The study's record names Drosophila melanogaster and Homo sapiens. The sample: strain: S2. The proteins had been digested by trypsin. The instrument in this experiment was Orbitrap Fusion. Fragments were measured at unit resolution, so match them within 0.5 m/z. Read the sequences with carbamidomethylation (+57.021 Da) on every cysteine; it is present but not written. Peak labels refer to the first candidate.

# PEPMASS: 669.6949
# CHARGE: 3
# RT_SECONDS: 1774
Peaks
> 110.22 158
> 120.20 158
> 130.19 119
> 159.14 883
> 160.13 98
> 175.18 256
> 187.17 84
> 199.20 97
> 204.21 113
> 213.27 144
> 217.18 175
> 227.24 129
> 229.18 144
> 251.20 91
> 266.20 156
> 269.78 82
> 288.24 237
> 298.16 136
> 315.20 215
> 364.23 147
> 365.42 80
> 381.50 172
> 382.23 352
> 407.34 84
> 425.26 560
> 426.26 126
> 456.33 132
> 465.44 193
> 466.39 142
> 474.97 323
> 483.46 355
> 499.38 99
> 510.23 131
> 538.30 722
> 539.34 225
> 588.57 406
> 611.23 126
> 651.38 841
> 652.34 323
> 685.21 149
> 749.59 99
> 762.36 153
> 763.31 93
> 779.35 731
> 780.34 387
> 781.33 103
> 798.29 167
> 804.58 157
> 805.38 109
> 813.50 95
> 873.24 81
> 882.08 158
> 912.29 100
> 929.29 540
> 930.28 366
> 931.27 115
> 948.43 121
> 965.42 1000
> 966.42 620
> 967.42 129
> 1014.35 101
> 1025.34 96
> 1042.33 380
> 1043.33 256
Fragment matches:
175.18	y1
288.24	y2
425.26	y3
213.27	y3^2
538.30	y4
269.78	y4^2
651.38	y5
779.35	y6
965.42	y7
483.46	y7^2
749.59	y12^2
813.50	y13^2
882.08	y14^2
588.57	y14^3
382.23	b3
510.23	b4
611.23	b5
929.29	b8
465.44	b8^2
1042.33	b9
762.36	y6-NH3
948.43	y7-NH3
364.23	b3-H2O
456.33	b8-H2O^2
217.18	a2
110.22	Imm-H
120.20	Imm-F
159.14	Imm-W
426.26	y3 iso1
539.34	y4 iso1
652.34	y5 iso1
763.31	y6-NH3 iso1
780.34	y6 iso1
930.28	b8 iso1
966.42	y7 iso1
1043.33	b9 iso1
Call: MLHQTFNGIWQLLHIR (confidence 99%)
Formula: C93H143N27O21S; Calculated monoisotopic mass: 2006.0673 Da; Bond coverage: 12 of 15; From protein: Integrator complex subunit 3 (IntS3, Q7PLS8); Organism: Drosophila melanogaster